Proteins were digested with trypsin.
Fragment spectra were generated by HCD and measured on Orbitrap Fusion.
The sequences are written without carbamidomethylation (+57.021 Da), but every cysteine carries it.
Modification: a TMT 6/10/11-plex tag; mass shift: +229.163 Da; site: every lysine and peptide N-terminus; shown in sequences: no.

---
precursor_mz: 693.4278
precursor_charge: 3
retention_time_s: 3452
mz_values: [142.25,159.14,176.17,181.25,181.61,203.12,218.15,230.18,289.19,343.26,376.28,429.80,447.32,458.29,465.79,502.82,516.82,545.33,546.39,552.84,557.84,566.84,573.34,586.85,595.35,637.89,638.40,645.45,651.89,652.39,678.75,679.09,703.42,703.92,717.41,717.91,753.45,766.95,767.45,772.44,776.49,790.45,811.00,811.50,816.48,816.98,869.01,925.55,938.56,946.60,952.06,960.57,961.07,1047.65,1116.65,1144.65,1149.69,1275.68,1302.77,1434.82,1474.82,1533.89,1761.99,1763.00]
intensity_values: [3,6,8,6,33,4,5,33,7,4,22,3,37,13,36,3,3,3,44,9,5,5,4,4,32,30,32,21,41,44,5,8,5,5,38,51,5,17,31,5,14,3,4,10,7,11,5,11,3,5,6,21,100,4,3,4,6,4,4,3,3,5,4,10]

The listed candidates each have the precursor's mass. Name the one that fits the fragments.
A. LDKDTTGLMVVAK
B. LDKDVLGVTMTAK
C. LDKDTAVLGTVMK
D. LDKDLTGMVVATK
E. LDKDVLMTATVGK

LDKDTTGLMVVAK, option A. Matched b and y ions by option: 18 for A, 7 for B, 6 for C, 5 for D and 5 for E.

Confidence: 99%
Identified fragments:
* 376.28 = y1+ +K
* 447.32 = y2+ +A
* 546.39 = y3+ +V
* 645.45 = y4+ +V
* 776.49 = y5+ +M
* 946.60 = y7+ +GL
* 1047.65 = y8+ +T
* 811.00 = y11++ +KDT
* 343.26 = b1+ +L
* 458.29 = b2+ +D
* 465.79 = b4++ +KD
* 566.84 = b6++ +TT
* 595.35 = b7++ +G
* 1302.77 = b8+ +L
* 651.89 = b8++
* 717.41 = b9++ +M
* 766.95 = b10++ +V
* 816.48 = b11++ +V
* 557.84 = b6-H2O++
* 652.39 = b8++ isotope
* 717.91 = b9++ isotope
* 767.45 = b10++ isotope
* 816.98 = b11++ isotope